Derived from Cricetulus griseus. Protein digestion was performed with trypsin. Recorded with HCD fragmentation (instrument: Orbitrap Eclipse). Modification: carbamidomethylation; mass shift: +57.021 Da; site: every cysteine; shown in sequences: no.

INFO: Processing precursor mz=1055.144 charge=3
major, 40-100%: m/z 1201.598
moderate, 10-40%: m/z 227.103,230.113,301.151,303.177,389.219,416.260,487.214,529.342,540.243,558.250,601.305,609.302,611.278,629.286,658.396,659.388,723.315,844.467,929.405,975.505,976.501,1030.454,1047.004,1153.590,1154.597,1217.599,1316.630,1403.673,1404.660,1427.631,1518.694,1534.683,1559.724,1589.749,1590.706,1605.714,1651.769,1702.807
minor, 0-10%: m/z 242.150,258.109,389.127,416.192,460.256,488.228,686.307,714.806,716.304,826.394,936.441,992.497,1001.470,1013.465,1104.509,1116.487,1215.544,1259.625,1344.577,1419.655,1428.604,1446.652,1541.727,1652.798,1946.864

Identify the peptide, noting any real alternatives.
TQAGEAAGGWTGQETLADSDPEM[Oxidation]WELLQR
Match probability: 0.98

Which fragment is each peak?
303.177 [y2 +QR], 416.260 [y3 +L], 529.342 [y4 +L], 658.396 [y5 +E], 844.467 [y6 +W], 1217.599 [y9 +PEM[Oxidation]], 609.302 [y9++], 1419.655 [y11 +SD], 1534.683 [y12 +D], 1605.714 [y13 +A], 230.113 [b2 +TQ], 301.151 [b3 +A], 487.214 [b5 +GE], 558.250 [b6 +A], 629.286 [b7 +A], 686.307 [b8 +G], 929.405 [b10 +GW], 1030.454 [b11 +T], 1215.544 [b13 +GQ], 1344.577 [b14 +E], 1153.590 [y9-CH4SO], 1541.727 [y13-CH4SO], 540.243 [b6-H2O], 611.278 [b7-H2O], 1427.631 [b15-H2O], 1428.604 [b15-NH3], 227.103 [int(PE)], 242.150 [int(LQ)], 258.109 [int(QE)], 389.127 [int(ADSD)], 1154.597 [y9-CH4SO 13C]

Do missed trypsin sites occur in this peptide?
Missed cleavages: none.

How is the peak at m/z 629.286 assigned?
m/z 629.286 corresponds to b7, i.e. the first 7 residues (TQAGEAA), charge 1+.

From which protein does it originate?
Serine hydroxymethyltransferase (Shmt2, G3HW36), residues 34 to 62 (other genes whose proteins hold it: 1).